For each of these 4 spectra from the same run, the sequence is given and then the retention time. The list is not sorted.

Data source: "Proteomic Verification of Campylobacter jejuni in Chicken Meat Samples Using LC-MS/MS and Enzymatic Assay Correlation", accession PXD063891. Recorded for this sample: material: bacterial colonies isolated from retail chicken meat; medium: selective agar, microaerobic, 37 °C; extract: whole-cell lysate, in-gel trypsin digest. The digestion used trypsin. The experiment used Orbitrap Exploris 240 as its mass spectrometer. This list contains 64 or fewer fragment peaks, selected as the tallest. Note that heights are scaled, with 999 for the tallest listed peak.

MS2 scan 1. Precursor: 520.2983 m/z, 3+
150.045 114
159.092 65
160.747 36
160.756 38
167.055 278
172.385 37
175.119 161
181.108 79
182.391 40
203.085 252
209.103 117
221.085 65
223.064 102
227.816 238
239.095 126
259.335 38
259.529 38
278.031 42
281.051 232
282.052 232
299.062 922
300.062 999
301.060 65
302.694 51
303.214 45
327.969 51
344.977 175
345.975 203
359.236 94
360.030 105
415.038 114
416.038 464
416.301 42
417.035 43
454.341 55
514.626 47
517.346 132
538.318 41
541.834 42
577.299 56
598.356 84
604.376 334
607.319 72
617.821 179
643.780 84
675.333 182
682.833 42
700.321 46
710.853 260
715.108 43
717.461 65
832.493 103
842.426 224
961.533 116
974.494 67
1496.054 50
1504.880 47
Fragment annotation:
y1	175.119
y5++	302.694
y2	303.214
y6++	359.236
y3	416.301
prec-NH3+++	514.626
y4	517.346
b6	598.356
y5	604.376
y6	717.461
y7	832.493
b8	842.426
y8	961.533
Suggested sequence: KLGGEIEDLSTIKR (very strong)
RT (min): 9.5

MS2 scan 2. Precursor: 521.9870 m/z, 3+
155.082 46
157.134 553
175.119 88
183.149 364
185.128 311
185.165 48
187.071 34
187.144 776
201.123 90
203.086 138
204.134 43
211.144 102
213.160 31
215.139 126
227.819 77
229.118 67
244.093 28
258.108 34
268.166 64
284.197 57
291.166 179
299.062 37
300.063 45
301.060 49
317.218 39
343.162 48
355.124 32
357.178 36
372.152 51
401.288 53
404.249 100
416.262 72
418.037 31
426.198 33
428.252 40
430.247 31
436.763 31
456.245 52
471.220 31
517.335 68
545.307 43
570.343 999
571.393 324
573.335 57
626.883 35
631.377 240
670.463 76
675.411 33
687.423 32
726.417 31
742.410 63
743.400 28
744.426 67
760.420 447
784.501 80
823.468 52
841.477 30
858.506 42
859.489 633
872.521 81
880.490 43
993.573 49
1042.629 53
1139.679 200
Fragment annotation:
a2	187.144
b2	215.139
int IPG	268.166
a3	284.197
y3	317.218
y8-NH3++	428.252
y8++	436.763
y11++	570.343
y12++	626.883
y13++	675.411
y7-H2O	726.417
y7	744.426
y8	872.521
y10	1042.629
y11	1139.679
Suggested sequence: TLPIPGLKENAIGLK (very strong)
Another precursor seems to contribute: AGENVGLLLR, 2+, precursor 521.31. Ions: y1 175.119, b3 258.108, b4 372.152, y3 401.288, b5 471.220, y5 571.393, y6 670.463, y7 784.501
RT (min): 11.1

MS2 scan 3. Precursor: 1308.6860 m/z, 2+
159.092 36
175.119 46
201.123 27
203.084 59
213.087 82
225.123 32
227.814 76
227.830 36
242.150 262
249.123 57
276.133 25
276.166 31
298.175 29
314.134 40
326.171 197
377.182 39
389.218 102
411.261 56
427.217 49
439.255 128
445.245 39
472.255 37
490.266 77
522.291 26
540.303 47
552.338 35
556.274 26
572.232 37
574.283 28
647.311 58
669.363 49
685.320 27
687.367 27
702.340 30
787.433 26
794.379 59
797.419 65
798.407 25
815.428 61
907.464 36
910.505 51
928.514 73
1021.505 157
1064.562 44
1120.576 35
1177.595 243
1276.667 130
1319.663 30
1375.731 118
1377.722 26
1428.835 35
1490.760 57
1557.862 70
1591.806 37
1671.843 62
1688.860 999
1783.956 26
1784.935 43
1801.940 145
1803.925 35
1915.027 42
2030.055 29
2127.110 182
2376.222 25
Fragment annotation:
y1	175.119
int PD	213.087
b2-NH3	225.123
b2	242.150
int FT	249.123
int QF	276.133
y2	276.166
int TPD	314.134
int PDL	326.171
int QFT	377.182
b3	389.218
int TPDL	427.217
int PDLL	439.255
b4-H2O	472.255
b4	490.266
y5	647.311
b6-NH3	685.320
b6	702.340
a7	787.433
y6	794.379
b7-H2O	797.419
b7-NH3	798.407
b7	815.428
y7	907.464
b8-H2O	910.505
b8	928.514
y8	1021.505
y9	1120.576
y10	1177.595
y11	1276.667
y12	1375.731
y13	1490.760
y14	1591.806
y15-NH3	1671.843
y15	1688.860
y16	1801.940
y17	1915.027
y18	2030.055
y19	2127.110
Suggested sequence: IQFTPDLLPTDVVGVNLFNQETR (very strong)
RT (min): 14.0

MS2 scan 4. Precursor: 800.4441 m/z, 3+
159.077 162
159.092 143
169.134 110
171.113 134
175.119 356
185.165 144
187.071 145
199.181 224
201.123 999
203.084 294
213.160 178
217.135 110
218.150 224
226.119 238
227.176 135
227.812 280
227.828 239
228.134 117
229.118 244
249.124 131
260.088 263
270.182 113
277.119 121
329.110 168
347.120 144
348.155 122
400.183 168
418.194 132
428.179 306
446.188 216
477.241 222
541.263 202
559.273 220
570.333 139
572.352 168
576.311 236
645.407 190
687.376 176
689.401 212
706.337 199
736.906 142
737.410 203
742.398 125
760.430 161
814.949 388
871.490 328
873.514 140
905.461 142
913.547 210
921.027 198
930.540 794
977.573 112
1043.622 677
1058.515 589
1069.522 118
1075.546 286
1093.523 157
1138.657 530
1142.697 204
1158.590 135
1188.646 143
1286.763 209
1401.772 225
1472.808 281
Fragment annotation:
y1	175.119
b3	260.088
int VLG	270.182
b4-H2O	329.110
b4	347.120
a5	418.194
b5-H2O	428.179
b5	446.188
b6-H2O	541.263
b6	559.273
y6	645.407
y15++	736.906
y15++ 13C	737.410
y7	760.430
y17++	814.949
y18++	871.490
y8	873.514
y19++	921.027
y9	930.540
y20++	977.573
y10	1043.622
y11	1142.697
y14	1401.772
y15	1472.808
Suggested sequence: SGDSVLVLGVADGSVLGLDATKAVR (very strong)
Another precursor seems to contribute: VAGTAAASLAAM(+15.99)ETPQLIDNLAVR, 3+, precursor 800.42. Ions: b2 171.113, b3 228.134, y5 572.352, y6 687.376, y8 913.547, y10 1138.657
RT (min): 12.6